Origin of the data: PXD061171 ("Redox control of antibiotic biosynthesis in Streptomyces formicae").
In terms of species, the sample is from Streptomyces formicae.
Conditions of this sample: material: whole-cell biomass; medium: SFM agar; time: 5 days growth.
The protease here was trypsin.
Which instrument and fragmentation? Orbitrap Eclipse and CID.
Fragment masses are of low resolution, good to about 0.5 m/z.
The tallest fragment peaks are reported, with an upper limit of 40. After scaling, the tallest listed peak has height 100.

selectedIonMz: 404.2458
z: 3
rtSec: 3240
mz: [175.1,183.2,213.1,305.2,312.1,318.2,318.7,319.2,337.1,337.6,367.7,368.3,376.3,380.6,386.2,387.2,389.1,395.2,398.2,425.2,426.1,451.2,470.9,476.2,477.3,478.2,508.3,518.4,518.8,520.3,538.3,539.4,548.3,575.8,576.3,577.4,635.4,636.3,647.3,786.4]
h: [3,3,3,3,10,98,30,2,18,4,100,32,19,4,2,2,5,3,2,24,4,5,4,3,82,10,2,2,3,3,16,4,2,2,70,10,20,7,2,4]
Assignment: (tmtpro)-GDVPILHR
Confidence: confident
Mods: a TMTpro tag on the N-terminus
Elemental formula: C48[13C]7H92N14[15N]2O14
Calculated monoisotopic mass: 1209.7154 Da
Explained intensity: 78%
Bonds covered: 6 of 7
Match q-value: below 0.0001
From protein: cysteine desulfurase (KY5_2745, A0A291Q8G7)
Position in protein: 44-51
Protein's organism: Streptomyces formicae
Measured neutral mass: 1209.716 Da
Peak labels: {"y1+ +R": 175.1, "y2+ +H": 312.1, "y3+ +L": 425.2, "y4+ +I": 538.3, "y5+ +P": 635.4, "y5++": 318.2, "y6++ +V": 367.7, "b2+ +(tmtpro)-GD": 477.3, "b3+ +V": 576.3, "b4++ +P": 337.1, "b5+ +I": 786.4, "b7++ +LH": 518.8, "a3+": 548.3, "y3+ isotope": 426.1, "b2+ isotope": 478.2, "y4+ isotope": 539.4, "b3+ isotope": 577.4, "y5+ isotope": 636.3}